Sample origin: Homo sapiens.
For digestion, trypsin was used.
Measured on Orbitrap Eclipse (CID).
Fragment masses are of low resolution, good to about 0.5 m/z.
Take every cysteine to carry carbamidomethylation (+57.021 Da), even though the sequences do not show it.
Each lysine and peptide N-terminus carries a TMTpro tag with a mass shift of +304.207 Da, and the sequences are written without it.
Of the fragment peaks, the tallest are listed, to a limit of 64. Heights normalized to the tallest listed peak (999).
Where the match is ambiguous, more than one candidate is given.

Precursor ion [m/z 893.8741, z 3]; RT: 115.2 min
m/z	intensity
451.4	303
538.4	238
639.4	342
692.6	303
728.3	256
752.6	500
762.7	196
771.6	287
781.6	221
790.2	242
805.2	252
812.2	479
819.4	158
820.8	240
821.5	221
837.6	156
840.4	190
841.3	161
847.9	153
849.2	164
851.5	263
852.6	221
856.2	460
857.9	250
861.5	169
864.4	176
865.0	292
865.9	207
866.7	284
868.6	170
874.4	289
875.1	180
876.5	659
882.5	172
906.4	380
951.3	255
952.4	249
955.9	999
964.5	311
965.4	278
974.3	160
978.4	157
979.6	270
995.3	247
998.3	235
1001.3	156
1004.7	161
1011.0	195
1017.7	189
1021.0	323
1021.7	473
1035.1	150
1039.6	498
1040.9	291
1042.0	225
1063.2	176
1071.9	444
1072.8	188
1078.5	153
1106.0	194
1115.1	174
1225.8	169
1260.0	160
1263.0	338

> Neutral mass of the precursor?
A neutral mass of 2678.600 Da follows from (m/z − 1.00728) × 3.

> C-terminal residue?
Lysine, K.

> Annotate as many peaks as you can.
y1 (451.4) | y2 (538.4) | y3 (639.4) | y4 (752.6) | y5 (851.5) | y7 (1039.6) | y9 (1225.8) | y13++ (995.3) | b7++ (692.6) | b8++ (728.3) | b9++ (771.6) | b11++ (864.4) | b13++ (964.5) | b14++ (1021.0) | b15++ (1071.9) | b16++ (1115.1) | b10-H2O++ (812.2)

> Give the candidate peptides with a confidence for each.
ASLDKFLASVSTVLTSK, 0.99